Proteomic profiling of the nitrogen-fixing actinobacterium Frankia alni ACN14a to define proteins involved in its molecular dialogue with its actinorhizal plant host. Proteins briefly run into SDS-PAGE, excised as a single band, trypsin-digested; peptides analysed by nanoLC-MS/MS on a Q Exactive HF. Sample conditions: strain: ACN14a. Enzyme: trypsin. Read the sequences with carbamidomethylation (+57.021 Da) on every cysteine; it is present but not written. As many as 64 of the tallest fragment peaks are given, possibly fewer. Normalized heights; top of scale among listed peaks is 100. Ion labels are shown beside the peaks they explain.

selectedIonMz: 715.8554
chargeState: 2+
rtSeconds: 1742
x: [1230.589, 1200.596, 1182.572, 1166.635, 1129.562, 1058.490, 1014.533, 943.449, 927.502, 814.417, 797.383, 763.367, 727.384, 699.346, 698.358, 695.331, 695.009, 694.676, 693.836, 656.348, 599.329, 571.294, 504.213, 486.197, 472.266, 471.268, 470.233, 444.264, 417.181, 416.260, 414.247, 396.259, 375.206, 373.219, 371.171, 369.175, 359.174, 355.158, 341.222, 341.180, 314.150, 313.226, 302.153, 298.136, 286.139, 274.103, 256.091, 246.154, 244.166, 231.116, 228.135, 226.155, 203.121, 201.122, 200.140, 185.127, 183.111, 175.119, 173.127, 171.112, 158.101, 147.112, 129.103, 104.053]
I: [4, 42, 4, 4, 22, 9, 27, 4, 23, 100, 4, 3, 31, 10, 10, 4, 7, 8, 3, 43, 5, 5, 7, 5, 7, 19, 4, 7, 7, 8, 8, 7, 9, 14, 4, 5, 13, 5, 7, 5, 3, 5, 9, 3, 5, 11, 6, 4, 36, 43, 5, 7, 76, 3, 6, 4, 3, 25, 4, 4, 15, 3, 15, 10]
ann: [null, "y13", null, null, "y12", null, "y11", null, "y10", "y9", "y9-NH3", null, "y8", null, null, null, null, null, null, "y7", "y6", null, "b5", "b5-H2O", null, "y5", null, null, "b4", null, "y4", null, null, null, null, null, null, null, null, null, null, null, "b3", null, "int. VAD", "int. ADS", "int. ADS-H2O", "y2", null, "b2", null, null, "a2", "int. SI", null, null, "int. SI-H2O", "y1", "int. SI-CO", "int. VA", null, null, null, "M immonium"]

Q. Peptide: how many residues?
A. 15 residues.

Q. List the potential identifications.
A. MVADSISAGQGPAAR - confident